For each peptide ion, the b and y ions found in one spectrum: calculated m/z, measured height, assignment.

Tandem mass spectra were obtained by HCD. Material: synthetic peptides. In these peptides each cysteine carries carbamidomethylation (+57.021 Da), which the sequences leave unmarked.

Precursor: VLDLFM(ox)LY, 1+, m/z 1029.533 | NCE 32
182.08 2 y1
213.16 17 b2
295.17 6 y2
328.19 100 b3
441.27 24 b4
442.20 25 y3
588.34 25 b5
589.27 8 y4
735.37 24 b6
848.46 10 b7

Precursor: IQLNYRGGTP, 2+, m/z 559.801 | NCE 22
116.07 64 y1
217.12 6 y2
242.15 100 b2
355.23 21 b3
439.23 5 y8++
469.28 8 b4
487.26 9 y5
502.27 47 b9++
503.26 21 y9++
632.34 3 b5
650.33 18 y6
764.37 31 y7
788.44 4 b6
877.45 78 y8
902.48 4 b8
1003.53 46 b9
1005.51 5 y9

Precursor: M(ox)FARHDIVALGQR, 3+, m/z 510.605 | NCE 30
175.12 10 y1
295.11 2 b2
303.18 1 y2
330.16 4 b5++
360.20 28 y3
387.67 100 b6++
444.21 50 b7++
473.28 36 y4
493.75 19 b8++
522.25 3 b4
529.27 12 b9++
544.32 87 y5
582.83 2 y10++
618.35 22 y11++
643.39 55 y6
659.31 6 b5
691.89 13 y12++
756.47 13 y7
774.34 19 b6
871.50 4 y8
887.42 8 b7
986.49 1 b8

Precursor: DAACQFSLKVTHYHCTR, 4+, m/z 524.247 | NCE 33
175.12 17 y1
187.07 93 b2
258.11 10 b3
276.17 7 y2
287.13 17 y4++
368.66 12 y5++
436.20 20 y3
437.19 22 y6++
467.91 6 y11+++
487.72 22 y7++
516.93 8 y12+++
537.25 27 y8++
573.26 60 y4
601.30 49 y9++
612.96 75 y14+++
636.64 26 y15+++
657.84 20 y10++
701.36 75 y11++
736.32 45 y5
774.89 100 y12++
838.92 43 y13++
873.38 31 y6
974.43 38 y7
1073.49 24 y8

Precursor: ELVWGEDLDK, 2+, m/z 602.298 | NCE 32
147.11 7 y1
243.13 70 b2
262.14 13 y2
342.20 10 b3
375.22 13 y3
431.70 6 y7++
481.23 2 y8++
490.25 14 y4
528.28 3 b4
619.29 8 y5
676.31 88 y6
862.39 100 y7
961.46 35 y8
1074.55 1 y9

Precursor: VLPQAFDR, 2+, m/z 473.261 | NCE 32
175.12 13 y1
213.16 11 b2
290.15 2 y2
318.66 1 y5++
367.19 78 y6++
423.73 2 y7++
437.21 7 y3
508.25 48 y4
636.31 39 y5
733.36 100 y6
846.45 2 y7

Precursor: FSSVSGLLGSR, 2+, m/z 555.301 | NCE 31
175.12 44 y1
235.11 26 b2
262.15 2 y2
319.17 16 y3
322.14 6 b3
394.73 3 y8++
432.26 16 y4
545.34 7 y5
602.36 39 y6
689.39 100 y7
788.46 23 y8
875.49 52 y9
962.53 21 y10

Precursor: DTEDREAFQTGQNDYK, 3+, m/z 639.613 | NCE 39
147.11 61 y1
217.08 31 b2
310.18 100 y2
425.20 26 y3
539.25 37 y4
617.25 18 b5
667.30 11 y5
724.33 65 y6
746.30 51 b6
817.33 94 b7
825.37 58 y7
953.43 6 y8
964.40 49 b8
1092.46 14 b9

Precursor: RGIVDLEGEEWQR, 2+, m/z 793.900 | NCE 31
175.12 33 y1
303.18 2 y2
426.28 8 b4
489.26 33 y3
541.31 100 b5
618.30 23 y4
642.81 3 b11++
654.39 7 b6
783.44 31 b7
804.36 39 y6
840.46 6 b8
933.41 8 y7
969.50 29 b9
1046.49 89 y8
1098.54 46 b10
1161.52 11 y9
1260.59 5 y10
1284.62 12 b11
1412.68 13 b12
1430.69 17 y12

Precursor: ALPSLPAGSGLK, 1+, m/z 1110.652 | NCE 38
147.11 9 y1
185.13 9 b2
260.20 6 y2
282.18 7 b3
317.22 12 y3
369.21 15 b4
404.25 14 y4
461.27 31 y5
532.31 15 y6
629.36 100 y7
742.45 10 y8
926.53 15 y10

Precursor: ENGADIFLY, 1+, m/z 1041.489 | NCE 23
244.09 1 b2
295.17 2 y2
301.11 2 b3
372.15 2 b4
442.23 3 y3
487.18 13 b5
555.32 2 y4
600.26 40 b6
670.34 2 y5
747.33 78 b7
798.40 3 y7
860.41 100 b8

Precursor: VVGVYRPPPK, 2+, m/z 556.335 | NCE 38
147.11 26 y1
199.14 16 b2
244.17 6 y2
256.17 16 b3
337.70 2 b6++
341.22 11 y3
379.22 1 y6++
386.23 2 b7++
428.76 1 y7++
438.27 23 y4
457.27 3 y8++
506.80 4 y9++
594.37 5 y5
674.40 7 b6
757.44 27 y6
771.45 2 b7
856.50 6 y7
913.53 100 y8
1012.59 13 y9